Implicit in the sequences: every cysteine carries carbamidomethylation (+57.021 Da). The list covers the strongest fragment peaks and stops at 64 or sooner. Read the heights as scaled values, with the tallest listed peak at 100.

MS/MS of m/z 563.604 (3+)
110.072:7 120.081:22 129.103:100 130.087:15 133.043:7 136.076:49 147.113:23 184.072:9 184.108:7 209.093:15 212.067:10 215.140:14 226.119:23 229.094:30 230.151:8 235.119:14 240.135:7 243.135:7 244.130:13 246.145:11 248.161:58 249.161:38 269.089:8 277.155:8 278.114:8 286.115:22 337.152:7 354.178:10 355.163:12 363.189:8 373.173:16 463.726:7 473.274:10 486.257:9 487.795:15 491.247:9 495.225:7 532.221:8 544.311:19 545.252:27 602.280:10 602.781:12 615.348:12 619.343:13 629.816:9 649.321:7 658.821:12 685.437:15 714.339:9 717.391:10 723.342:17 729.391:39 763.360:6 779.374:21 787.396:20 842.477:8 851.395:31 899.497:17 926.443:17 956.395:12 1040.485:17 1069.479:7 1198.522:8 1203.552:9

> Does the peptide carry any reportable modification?
No modifications to list.

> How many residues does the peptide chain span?
Length: 13 residues.

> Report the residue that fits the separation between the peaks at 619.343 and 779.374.
The residue matching the gap of 160.031 is cysteine (C) with carbamidomethylation, residue mass 160.031.

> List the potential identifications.
DKELYNFCKQDTK
Assignment confidence: near certain

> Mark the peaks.
y1-H2O (129.10) | y2 (248.16) | Y immonium (136.08) | internal LY-CO (249.16) | y1 (147.11) | b2-H2O (226.12) | F immonium (120.08) | y6 (779.37) | y12^2 (787.40) | y7 (926.44) | y11^2 (723.34) | y8 (1040.49) | b3 (373.17) | y1-NH3 (130.09) | internal EL-CO (215.14) | b4-NH3^2 (235.12) | y5 (619.34) | b2 (244.13) | y9^2 M+1 (602.78) | y10^2 (658.82) | b3-H2O (355.16) | y9^2 (602.28) | y9 (1203.55) | y11-H2O^2 (714.34) | b4 (486.26) | y4 (491.25) | internal CKQD (532.22) | internal LY (277.16) | y2-H2O (230.15) | y3 (363.19) | internal YN (278.11) | b5 (649.32) | internal EL (243.14) | y7^2 (463.73) | C(cam) immonium (133.04) | b6 (763.36)